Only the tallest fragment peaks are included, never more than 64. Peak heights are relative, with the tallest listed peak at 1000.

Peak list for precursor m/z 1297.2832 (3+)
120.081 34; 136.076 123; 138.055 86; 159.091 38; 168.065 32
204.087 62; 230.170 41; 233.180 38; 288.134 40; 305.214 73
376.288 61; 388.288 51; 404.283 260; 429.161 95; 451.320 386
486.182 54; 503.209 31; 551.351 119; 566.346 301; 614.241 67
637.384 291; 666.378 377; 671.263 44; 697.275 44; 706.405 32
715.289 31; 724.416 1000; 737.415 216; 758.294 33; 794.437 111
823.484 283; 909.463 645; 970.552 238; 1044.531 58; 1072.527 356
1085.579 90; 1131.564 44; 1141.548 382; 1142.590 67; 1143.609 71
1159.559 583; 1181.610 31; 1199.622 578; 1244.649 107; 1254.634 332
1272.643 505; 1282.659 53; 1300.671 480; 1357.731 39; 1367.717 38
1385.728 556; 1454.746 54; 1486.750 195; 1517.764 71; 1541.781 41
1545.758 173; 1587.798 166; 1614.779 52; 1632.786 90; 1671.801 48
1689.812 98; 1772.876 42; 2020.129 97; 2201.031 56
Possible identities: {"(tmtpro)-VFDAGDYSLLC(cam)SGPSEDGQTWTGGDFVSADK(tmtpro)": 0.99}
Elemental formula: C158[13C]14H255N37[15N]4O59S; Precursor mass error: -0.2 ppm; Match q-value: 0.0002; Organism: Rattus norvegicus; Measured neutral mass: 3888.828 Da; Stretches of unproven order: P14-D17, G18-Q19
Fragment ions:
y4+	724.416
b6+	909.463
b8+	1159.559
y9+	1199.622
b10+	1385.728
b9+	1272.643
y10+	1300.671
y1+	451.320
b8-H2O+	1141.548
b3+	666.378
b7+	1072.527
b9-H2O+	1254.634
y2+	566.346
y3+	637.384
y5+	823.484
b1+	404.283
y6+	970.552
b4+	737.415
y11+	1486.750
b11+	1545.758
y12+	1587.798
imm(Y)	136.076
b2+	551.351
b5+	794.437
a9+	1244.649
b13+	1689.812
int(PSED)	429.161
b12+	1632.786
y7+	1085.579
cleaved tag	305.214
a11+	1517.764
int(PSEDGQ)	614.241
a1+	376.288
a7+	1044.531
y18+	2201.031
int(PSEDG)	486.182
y10-H2O+	1282.659
b12-H2O+	1614.779
b13-H2O+	1671.801
a8+	1131.564
y14+	1772.876
int(TW)	288.134
a10+	1357.731
b10-H2O+	1367.717
imm(W)	159.091
imm(F)	120.081
y4-H2O+	706.405
y9-H2O+	1181.610

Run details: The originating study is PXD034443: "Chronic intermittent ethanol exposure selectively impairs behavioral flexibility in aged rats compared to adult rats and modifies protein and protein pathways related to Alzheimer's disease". Source organism: Rattus norvegicus. Conditions of this sample: material: hippocampus; time: aged (70 weeks old at start); tmt mix: ethanol gavage and water gavage rats; fraction: 21. Proteins were cut into peptides with trypsin. Source instrument: Q Exactive HF.